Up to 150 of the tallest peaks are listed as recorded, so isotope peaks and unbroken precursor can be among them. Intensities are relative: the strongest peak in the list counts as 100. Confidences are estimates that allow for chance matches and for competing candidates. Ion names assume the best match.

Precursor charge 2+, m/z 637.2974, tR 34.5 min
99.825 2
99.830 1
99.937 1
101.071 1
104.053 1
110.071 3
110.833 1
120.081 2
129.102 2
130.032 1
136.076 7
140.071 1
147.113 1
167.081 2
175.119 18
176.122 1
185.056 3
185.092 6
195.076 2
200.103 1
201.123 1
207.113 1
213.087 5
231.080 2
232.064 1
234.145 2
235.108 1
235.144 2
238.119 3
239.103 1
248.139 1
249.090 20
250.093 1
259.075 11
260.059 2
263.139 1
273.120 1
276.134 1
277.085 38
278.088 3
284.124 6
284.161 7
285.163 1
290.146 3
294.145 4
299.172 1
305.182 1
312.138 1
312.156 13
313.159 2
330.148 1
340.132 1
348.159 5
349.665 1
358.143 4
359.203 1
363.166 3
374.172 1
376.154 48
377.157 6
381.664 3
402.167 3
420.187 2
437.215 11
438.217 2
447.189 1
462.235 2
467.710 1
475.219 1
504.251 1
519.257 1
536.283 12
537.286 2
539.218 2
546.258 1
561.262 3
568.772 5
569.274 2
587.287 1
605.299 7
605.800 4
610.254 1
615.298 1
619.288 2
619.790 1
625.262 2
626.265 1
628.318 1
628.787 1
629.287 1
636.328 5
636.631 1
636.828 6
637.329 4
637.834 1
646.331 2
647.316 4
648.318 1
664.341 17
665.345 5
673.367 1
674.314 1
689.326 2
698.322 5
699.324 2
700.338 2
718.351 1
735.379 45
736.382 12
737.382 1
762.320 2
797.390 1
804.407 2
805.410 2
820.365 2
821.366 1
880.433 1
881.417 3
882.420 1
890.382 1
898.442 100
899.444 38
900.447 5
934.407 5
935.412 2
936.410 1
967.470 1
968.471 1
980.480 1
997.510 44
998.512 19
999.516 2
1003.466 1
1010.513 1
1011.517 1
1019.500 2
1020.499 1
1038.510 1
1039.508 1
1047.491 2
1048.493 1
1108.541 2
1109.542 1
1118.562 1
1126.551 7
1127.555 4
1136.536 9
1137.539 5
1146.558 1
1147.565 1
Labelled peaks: 101.071 (Q immonium) | 104.053 (M immonium) | 120.081 (F immonium) | 136.076 (Y immonium) | 175.119 (y1) | 176.122 (y1 13C) | 200.103 (int AQ) | 207.113 (int YA-CO) | 213.087 (b2-CH4SO) | 235.108 (int YA) | 235.144 (int VY-CO) | 249.090 (a2) | 250.093 (a2 13C) | 259.075 (b2-H2O) | 263.139 (int VY) | 273.120 (y2-NH3) | 277.085 (b2) | 278.088 (b2 13C) | 290.146 (y2) | 299.172 (int AQV) | 312.156 (b3-CH4SO) | 313.159 (b3-CH4SO 13C) | 348.159 (a3) | 358.143 (b3-H2O) | 363.166 (int YAQ) | 376.154 (b3) | 377.157 (b3 13C) | 420.187 (y3-NH3) | 437.215 (y3) | 438.217 (y3 13C) | 462.235 (int VYAQ) | 475.219 (b4-CH4SO) | 519.257 (y4-NH3) | 536.283 (y4) | 537.286 (y4 13C) | 539.218 (b4) | 546.258 (b5-CH4SO) | 605.299 (precursor-CH4SO++) | 605.800 (precursor-CH4SO++ 13C) | 610.254 (b5) | 628.787 (precursor-NH3++) | 629.287 (precursor-NH3++ 13C) | 646.331 (y5-H2O) | 647.316 (y5-NH3) | 648.318 (y5-NH3 13C) | 664.341 (y5) | 665.345 (y5 13C) | 674.314 (b6-CH4SO) | 718.351 (y6-NH3) | 735.379 (y6) | 736.382 (y6 13C) | 737.382 (y6 13C2) | 880.433 (y7-H2O) | 881.417 (y7-NH3) | 882.420 (y7-NH3 13C) | 898.442 (y7) | 899.444 (y7 13C) | 900.447 (y7 13C2) | 980.480 (y8-NH3) | 997.510 (y8) | 998.512 (y8 13C) | 999.516 (y8 13C2) | 1108.541 (y9-H2O) | 1109.542 (y9-H2O 13C) | 1126.551 (y9) | 1127.555 (y9 13C)
Matches:
- M(+15.99)EVYAQVFDR (firm)
Precursor mass error: -0.5 ppm; Matched intensity: 77%; Precursor neutral mass: 1272.580 Da

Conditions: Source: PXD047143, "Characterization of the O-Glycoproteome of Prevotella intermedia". The sample under study is from Prevotella intermedia ATCC 25611 = DSM 20706. Experimental condition: strain: ATCC 25611. Enzymatic digestion was performed using trypsin. Instrument used: Orbitrap Fusion Lumos. Fragmentation used: HCD.